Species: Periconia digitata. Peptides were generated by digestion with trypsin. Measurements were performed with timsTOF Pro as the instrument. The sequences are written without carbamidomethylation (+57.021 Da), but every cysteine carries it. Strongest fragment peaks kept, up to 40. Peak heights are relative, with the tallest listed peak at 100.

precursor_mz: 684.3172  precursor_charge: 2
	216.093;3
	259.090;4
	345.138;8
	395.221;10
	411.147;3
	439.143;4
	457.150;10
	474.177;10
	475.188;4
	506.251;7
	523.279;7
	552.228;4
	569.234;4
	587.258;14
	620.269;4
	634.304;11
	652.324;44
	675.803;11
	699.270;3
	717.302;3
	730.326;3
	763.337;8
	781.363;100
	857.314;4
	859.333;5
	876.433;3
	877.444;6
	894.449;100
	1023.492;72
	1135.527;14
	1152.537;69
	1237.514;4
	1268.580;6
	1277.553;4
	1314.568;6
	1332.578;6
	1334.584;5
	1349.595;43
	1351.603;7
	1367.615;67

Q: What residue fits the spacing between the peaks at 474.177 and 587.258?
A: It works out to 113.081, which fits leucine or isoleucine (L/I) (residue mass 113.084).

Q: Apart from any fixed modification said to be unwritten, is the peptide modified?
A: No, none.

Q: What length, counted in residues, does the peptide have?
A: Length: 11 residues.

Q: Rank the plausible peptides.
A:
* TNEELEEQTFK, 0.99

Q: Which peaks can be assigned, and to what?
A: y3 = 395.221, y4 = 523.279, y5 = 652.324, y6 = 781.363, y7 = 894.449, y8 = 1023.492, y9 = 1152.537, b2 = 216.093, b3 = 345.138, b4 = 474.177, b5 = 587.258, y4-NH3 = 506.251, y5-H2O = 634.304, y7-H2O = 876.433, y9-NH3 = 1135.527, b4-NH3 = 457.150, b6-NH3 = 699.270, precursor-NH3++ = 675.803, precursor = 1367.615, EE internal = 259.090

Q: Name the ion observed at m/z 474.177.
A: The signal at m/z 474.177 is annotated b4: the first 4 residues (TNEE), charge 1+.